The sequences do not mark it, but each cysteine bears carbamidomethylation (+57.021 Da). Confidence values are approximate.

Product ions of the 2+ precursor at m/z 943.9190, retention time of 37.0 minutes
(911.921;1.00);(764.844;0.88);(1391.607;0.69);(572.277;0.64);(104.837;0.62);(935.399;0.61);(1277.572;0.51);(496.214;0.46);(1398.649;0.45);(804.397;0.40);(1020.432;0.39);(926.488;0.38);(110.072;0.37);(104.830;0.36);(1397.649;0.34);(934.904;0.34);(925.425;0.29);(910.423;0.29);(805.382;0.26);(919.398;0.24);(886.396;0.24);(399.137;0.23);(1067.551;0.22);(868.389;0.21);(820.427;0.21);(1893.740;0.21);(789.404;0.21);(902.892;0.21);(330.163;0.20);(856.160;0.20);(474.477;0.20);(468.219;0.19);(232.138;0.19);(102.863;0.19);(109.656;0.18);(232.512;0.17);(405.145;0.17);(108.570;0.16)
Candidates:
1. DGSVHNGTVTSMEPNEGR (probable)
Formula: C74H119N25O31S; Theoretical neutral mass: 1885.8225 Da; Mass error: +0.5 ppm; Explained intensity: 46%; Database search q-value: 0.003; Protein match: Signal recognition particle receptor subunit beta (AXG93_3016s1090, A0A176WBV8); Organism: Marchantia polymorpha
Assignments: 110.072 (H immonium); 232.138 (y2); 468.219 (a5); 496.214 (b5); 572.277 (y5); 764.844 (y14^2); 805.382 (y15-H2O^2); 886.396 (y17^2); 919.398 (y8); 934.904 (parent-H2O^2); 935.399 (parent-NH3^2); 1020.432 (y9); 1277.572 (y12); 1391.607 (y13)

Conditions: Sample organism: Marchantia polymorpha. Conditions of this sample: run type: fraction series; material: thallus with rhizoids; pooled conditions: Tak-1, Tak-2, Mpfer-1, Mpmri-1; extract: strong cation exchange fractionation; fraction: SCX fraction 5. The sample was digested using trypsin. Instrument: Q Exactive Plus, HCD.